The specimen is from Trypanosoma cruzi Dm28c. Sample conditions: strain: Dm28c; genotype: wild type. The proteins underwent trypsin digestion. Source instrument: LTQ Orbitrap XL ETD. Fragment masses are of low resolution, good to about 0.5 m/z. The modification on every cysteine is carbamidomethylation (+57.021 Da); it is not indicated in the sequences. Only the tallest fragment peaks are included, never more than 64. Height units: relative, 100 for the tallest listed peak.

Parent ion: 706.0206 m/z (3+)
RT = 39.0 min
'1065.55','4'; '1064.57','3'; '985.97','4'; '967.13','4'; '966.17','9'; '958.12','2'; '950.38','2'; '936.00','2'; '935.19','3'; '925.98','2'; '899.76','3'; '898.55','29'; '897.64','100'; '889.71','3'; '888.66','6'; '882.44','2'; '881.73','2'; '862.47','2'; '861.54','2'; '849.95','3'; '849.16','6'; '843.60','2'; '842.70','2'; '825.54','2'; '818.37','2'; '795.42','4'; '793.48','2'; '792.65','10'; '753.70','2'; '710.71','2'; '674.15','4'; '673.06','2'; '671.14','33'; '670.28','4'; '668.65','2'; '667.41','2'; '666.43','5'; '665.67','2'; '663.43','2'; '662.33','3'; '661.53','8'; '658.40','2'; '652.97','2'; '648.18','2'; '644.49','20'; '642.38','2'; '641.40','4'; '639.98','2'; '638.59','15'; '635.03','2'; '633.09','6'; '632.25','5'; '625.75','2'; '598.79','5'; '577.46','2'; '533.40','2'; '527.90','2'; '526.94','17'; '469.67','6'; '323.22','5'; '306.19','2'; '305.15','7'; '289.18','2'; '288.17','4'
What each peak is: 666.43 = y6+, 526.94 = y9++, 633.09 = y11++, 661.53 = y12++, 792.65 = y14++, 849.16 = y15++, 897.64 = y16++, 966.17 = y17++, 644.49 = y17+++, 323.22 = b3+, 795.42 = b7+, 1064.57 = b10+, 935.19 = b17++, 638.59 = y17-H2O+++, 305.15 = b3-H2O+, 667.41 = y6+ iso1
Sequence: GQHPIYVGPDDRDAYIATK
Estimated probability: 0.99
Formula: C94H142N26O30; Calculated mass: 2115.0385 Da; Precursor error: +0.7 ppm; Explained intensity: 55%; Bonds covered: 9 of 18; Species: Trypanosoma cruzi; Measured neutral mass: 2115.040 Da; Residues whose order the peaks leave open: G1-Q2, Y6-V7, P9-D10, D11-D13, A14-A17, T18-K19